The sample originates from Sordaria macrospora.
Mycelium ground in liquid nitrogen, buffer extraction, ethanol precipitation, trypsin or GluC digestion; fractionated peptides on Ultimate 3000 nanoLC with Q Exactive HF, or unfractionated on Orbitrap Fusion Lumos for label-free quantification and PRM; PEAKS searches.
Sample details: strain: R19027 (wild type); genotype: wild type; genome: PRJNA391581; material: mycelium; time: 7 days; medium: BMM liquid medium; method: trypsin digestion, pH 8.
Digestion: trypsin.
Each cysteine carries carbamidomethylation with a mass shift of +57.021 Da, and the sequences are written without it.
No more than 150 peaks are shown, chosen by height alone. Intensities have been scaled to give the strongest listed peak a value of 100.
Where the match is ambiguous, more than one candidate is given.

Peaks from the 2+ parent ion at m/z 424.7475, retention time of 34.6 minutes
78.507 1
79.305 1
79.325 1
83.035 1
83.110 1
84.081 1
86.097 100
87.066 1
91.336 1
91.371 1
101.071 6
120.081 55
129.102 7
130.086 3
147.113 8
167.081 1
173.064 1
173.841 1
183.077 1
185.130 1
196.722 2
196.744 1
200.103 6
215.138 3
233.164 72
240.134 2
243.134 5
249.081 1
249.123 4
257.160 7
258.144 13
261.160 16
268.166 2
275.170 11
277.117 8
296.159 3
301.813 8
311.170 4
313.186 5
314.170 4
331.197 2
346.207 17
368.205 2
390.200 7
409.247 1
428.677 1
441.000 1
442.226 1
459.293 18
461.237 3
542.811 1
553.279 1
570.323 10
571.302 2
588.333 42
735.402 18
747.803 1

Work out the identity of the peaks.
{"147.11": "y1 +K", "275.17": "y2 +Q", "346.21": "y3 +A", "459.29": "y4 +L", "588.33": "y5 +E", "735.40": "y6 +F", "368.21": "y6^2", "261.16": "b2 +LF", "390.20": "b3 +E", "129.10": "y1-H2O", "130.09": "y1-NH3", "257.16": "y2-H2O", "258.14": "y2-NH3", "570.32": "y5-H2O", "571.30": "y5-NH3", "233.16": "a2", "185.13": "internal-LA", "200.10": "internal-AQ", "215.14": "internal-EL-CO", "243.13": "internal-EL", "249.12": "internal-FE-CO", "277.12": "internal-FE", "296.16": "internal-ELA-H2O", "313.19": "internal-LAQ", "314.17": "internal-ELA", "442.23": "internal-ELAQ", "461.24": "internal-FELA", "84.08": "immonium K-NH3", "86.10": "immonium L/I", "101.07": "immonium Q", "120.08": "immonium F"}

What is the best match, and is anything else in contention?
LFELAQK
Estimated probability: 0.99
Close rivals: n/a

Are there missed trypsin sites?
The peptide contains none.

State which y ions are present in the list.
y1, y2, y3, y4, y5 and y6.

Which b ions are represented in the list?
b2 and b3.

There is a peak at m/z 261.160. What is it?
m/z 261.160 = b2; the first 2 residues (LF), charge 1+.